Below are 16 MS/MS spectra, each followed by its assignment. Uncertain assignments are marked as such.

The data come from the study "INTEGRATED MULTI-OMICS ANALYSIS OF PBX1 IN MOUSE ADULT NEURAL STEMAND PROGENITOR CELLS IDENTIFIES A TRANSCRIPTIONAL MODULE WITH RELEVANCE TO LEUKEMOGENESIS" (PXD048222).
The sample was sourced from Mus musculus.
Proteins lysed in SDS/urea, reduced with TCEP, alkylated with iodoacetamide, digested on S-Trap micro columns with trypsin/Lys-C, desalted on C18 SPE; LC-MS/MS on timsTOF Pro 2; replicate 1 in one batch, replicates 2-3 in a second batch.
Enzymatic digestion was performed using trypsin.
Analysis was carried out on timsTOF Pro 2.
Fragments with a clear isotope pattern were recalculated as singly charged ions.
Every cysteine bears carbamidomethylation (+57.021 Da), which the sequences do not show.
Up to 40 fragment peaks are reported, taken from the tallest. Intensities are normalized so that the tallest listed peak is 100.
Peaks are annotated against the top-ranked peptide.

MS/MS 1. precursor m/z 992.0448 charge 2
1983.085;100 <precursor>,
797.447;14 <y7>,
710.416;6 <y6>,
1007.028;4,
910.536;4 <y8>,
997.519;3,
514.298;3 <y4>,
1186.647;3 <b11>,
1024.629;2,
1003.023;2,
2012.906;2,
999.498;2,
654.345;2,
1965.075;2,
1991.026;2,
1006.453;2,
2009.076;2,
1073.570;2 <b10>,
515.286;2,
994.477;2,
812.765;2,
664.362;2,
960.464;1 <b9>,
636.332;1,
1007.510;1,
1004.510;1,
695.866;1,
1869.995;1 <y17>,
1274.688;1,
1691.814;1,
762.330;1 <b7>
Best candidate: LLGSM[Oxidation]DEVVLLSPVPELR
Posterior probability: 0.90
Explained intensity: 77%
Backbone bonds with an ion: 7 of 17
Source protein: Anaphase-promoting complex subunit 1 (Anapc1, P53995)
Position in protein: 544-561
Species: Mus musculus
Residues whose order the peaks leave open: L2-E7, P13-V14, P15-R18

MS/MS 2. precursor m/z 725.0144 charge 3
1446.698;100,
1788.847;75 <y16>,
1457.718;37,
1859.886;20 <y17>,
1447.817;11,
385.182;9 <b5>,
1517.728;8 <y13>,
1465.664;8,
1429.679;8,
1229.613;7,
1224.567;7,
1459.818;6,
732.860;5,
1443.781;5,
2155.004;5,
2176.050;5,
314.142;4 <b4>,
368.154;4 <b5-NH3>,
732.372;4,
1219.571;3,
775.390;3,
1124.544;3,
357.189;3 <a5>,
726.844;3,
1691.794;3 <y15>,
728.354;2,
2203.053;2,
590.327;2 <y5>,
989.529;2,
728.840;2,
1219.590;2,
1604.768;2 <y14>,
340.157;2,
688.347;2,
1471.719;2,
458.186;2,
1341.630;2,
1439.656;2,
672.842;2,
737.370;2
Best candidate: AGGQAPSSPSYENSLHSLQSR
Posterior probability: 0.90
Explained intensity: 35%
Backbone bonds with an ion: 6 of 20
Residues whose order the peaks leave open: A1-Q4, P9-H16, S17-R21

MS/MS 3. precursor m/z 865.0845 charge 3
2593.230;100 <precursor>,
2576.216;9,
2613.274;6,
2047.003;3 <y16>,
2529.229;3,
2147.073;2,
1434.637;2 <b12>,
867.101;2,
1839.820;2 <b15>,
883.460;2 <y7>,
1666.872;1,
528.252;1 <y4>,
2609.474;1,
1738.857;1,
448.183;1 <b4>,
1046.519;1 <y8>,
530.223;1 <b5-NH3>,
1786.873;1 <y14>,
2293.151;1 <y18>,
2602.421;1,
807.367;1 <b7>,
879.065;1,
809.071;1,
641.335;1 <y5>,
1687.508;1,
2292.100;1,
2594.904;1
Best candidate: NGEFVLM[Oxidation]HVDEFIYELLHSER
Posterior probability: 0.90
Explained intensity: 79%
Backbone bonds with an ion: 10 of 20
Source protein: Pre-mRNA-splicing factor 38A (Prpf38a, Q4FK66)
Position in protein: 136-156
Species: Mus musculus
Residues whose order the peaks leave open: N1-E3, L6-M7, H8-F12, H18-R21

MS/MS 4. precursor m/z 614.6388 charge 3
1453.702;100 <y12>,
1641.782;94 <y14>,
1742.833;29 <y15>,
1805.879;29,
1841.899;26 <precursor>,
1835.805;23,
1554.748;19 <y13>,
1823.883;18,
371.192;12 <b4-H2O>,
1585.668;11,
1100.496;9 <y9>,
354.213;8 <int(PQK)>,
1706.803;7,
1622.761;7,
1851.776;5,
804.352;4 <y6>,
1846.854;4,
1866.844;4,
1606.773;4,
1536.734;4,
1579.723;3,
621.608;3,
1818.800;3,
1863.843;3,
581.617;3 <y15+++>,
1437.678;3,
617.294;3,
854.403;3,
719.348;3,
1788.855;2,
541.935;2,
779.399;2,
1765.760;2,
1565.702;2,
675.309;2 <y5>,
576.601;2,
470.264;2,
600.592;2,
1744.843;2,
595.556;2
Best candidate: VTSTPQKPQAEQEENR
Posterior probability: 0.90
Explained intensity: 66%
Backbone bonds with an ion: 7 of 15
Source protein: Anaphase-promoting complex subunit 1 (Anapc1, P53995)
Position in protein: 899-914
Species: Mus musculus
Residues whose order the peaks leave open: P5-K7, P8-A10, Q12-R16

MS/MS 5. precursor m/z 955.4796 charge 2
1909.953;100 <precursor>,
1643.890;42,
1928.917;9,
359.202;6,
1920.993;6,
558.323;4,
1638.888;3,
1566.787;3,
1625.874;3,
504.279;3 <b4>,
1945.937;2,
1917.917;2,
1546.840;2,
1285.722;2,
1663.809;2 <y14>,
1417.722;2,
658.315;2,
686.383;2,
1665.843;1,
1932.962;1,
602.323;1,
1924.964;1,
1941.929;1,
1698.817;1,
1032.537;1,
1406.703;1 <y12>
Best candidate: FVKEPAFEDITLESER
Posterior probability: 0.60

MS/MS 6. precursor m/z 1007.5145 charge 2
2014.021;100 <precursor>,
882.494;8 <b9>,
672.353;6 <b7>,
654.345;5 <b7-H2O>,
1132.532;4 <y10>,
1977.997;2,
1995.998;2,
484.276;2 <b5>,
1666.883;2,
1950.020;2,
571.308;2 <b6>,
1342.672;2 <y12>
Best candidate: TPTLASTPIPPM[Oxidation]SEAPYPK
Posterior probability: 0.60

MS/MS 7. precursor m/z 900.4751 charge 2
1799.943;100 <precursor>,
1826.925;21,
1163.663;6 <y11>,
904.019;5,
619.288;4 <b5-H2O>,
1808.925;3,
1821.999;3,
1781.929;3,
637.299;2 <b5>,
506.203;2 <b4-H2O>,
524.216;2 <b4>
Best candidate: CVYTIPAHQNLVTGVK
Posterior probability: 0.60

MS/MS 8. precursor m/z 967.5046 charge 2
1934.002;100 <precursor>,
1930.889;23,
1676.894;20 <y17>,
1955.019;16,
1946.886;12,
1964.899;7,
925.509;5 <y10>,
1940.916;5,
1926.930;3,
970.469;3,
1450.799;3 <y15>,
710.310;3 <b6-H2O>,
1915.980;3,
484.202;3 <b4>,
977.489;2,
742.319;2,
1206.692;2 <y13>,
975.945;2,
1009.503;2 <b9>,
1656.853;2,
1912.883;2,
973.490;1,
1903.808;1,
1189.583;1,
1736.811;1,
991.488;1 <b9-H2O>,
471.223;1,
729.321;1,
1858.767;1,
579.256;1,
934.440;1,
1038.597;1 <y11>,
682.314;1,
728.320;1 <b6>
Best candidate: EQPEPFPALPALGSQGPAK
Posterior probability: 0.90
Explained intensity: 60%
Backbone bonds with an ion: 5 of 18
Source protein: Microtubule cross-linking factor 2 (Mtcl2, E1U8D0)
Position in protein: 737-755
Species: Mus musculus
Residues whose order the peaks leave open: E1-Q2, P3-E4, P5-F6, P7-A8, P10-K19

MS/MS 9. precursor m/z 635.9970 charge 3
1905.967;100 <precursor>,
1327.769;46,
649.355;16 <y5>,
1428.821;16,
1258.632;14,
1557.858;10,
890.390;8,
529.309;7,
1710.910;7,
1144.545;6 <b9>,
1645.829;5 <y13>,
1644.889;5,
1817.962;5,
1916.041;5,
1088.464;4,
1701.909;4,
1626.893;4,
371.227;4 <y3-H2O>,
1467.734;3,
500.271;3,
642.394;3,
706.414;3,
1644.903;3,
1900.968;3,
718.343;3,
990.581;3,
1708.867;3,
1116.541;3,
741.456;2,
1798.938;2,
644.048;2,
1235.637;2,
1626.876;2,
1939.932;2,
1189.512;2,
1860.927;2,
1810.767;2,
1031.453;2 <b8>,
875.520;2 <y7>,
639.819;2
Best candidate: FLHCTEKDLIPYLEK
Posterior probability: 0.90
Explained intensity: 42%
Backbone bonds with an ion: 4 of 14
Source protein: U5 small nuclear ribonucleoprotein 200 kDa helicase (Snrnp200, Q6P4T2)
Position in protein: 1589-1603
Species: Mus musculus
Residues whose order the peaks leave open: F1-L2, H3-D8, P11-K15

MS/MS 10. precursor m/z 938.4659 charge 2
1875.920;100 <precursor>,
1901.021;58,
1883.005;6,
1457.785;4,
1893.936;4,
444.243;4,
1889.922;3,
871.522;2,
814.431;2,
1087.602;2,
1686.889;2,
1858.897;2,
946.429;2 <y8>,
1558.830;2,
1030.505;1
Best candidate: ALFQDVQKPSQDEWGK
Posterior probability: 0.60

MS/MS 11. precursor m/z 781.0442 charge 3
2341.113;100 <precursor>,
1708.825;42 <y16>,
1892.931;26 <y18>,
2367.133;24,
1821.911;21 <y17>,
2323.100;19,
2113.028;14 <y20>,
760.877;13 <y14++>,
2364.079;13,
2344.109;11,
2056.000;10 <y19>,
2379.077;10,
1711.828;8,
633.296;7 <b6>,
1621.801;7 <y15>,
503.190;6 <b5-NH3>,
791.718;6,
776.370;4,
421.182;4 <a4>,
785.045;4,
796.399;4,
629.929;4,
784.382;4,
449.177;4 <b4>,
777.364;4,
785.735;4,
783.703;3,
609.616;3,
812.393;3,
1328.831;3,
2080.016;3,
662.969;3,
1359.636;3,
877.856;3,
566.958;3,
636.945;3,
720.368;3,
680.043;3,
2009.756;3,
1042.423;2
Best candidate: NNGYAISTPTSEQYRGDGIAAR
Posterior probability: 0.90
Explained intensity: 62%
Backbone bonds with an ion: 7 of 21
Source protein: 2-oxoisovalerate dehydrogenase subunit alpha, mitochondrial (Bckdha, P50136)
Position in protein: 263-284
Species: Mus musculus
Residues whose order the peaks leave open: P9-R22

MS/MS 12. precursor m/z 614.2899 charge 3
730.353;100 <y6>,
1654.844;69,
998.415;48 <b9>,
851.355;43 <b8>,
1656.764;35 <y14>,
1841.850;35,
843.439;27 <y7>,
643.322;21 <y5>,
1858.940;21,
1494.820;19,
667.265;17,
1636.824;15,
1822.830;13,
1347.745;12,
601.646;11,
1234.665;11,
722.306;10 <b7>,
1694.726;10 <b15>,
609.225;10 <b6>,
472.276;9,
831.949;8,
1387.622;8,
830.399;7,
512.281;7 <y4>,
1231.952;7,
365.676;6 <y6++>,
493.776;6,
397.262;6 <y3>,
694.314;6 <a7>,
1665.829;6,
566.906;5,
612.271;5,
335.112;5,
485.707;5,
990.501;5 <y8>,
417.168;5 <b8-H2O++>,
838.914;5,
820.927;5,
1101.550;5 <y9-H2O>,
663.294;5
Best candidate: SPHDGDLEFISMDLHK
Posterior probability: 0.99
Explained intensity: 53%
Backbone bonds with an ion: 10 of 15
Source protein: Serine/threonine-protein kinase VRK3 (Vrk3, Q8K3G5)
Position in protein: 327-342
Species: Mus musculus
Residues whose order the peaks leave open: S1-P2, H3-D6, L14-H15

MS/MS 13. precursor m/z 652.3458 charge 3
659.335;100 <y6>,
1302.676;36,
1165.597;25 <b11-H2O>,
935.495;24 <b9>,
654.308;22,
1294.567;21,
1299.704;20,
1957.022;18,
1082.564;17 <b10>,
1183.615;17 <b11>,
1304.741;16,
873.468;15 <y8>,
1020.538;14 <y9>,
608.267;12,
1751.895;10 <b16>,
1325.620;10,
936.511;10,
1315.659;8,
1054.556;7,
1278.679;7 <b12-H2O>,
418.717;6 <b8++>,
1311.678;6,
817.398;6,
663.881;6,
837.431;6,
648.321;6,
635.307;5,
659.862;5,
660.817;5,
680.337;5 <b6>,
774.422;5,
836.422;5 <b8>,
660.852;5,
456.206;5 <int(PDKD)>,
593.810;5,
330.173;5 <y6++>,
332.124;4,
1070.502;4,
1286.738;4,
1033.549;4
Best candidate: KEGHEVVGVFTIPDKDGK
Posterior probability: 0.90
Explained intensity: 50%
Backbone bonds with an ion: 7 of 17
Source protein: Cytosolic 10-formyltetrahydrofolate dehydrogenase (Aldh1l1, Q8R0Y6)
Position in protein: 21-38
Species: Mus musculus
Residues whose order the peaks leave open: K1-V6, V7-G8, P13-D16, G17-K18

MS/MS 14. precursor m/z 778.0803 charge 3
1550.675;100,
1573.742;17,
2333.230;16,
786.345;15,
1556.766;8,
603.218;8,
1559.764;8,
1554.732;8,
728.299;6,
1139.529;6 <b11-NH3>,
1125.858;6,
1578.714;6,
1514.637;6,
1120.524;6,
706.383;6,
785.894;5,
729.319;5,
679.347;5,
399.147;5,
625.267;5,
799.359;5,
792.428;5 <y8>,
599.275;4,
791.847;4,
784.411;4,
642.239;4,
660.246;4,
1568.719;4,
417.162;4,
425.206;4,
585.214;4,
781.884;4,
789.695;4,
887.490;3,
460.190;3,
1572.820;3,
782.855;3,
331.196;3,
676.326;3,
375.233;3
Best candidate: KLDSTQTAHSSSLIAGHTGPVPK
Posterior probability: 0.60

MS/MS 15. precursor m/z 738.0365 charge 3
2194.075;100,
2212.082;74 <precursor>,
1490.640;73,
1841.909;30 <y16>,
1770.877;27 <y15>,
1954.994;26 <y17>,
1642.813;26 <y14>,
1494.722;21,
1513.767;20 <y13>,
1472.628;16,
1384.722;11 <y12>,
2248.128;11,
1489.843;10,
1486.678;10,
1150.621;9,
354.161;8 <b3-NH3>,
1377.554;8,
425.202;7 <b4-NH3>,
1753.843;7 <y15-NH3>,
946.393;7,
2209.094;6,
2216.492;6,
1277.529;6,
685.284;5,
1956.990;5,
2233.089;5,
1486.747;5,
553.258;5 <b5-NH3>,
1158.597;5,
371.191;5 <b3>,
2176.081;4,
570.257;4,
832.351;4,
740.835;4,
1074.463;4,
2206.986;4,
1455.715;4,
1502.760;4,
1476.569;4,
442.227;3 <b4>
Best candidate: QELAQEEGINQALREEAQR
Posterior probability: 0.90
Explained intensity: 42%
Backbone bonds with an ion: 6 of 18
Source protein: Centrosomal protein of 85 kDa (Cep85, Q8BMK0)
Position in protein: 601-619
Species: Mus musculus
Residues whose order the peaks leave open: Q1-E2, G8-R19

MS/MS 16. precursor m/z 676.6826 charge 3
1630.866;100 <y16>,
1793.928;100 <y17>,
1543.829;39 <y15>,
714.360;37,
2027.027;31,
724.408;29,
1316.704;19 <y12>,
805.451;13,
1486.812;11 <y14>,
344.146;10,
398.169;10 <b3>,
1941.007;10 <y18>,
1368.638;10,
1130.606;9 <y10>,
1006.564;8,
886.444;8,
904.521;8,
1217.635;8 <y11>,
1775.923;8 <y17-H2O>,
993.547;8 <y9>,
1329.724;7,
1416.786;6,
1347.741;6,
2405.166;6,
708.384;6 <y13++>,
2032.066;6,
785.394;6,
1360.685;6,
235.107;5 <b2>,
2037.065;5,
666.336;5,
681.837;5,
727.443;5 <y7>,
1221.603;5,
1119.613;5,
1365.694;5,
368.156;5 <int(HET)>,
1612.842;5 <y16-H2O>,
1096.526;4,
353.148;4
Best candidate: SFYSGAVVSHHETALGLPR
Posterior probability: 0.99
Explained intensity: 59%
Backbone bonds with an ion: 11 of 18
Source protein: Zinc finger and BTB domain-containing protein 20 (Zbtb20, Q8K0L9)
Position in protein: 260-278
Species: Mus musculus
Residues whose order the peaks leave open: H11-E12, T13-R19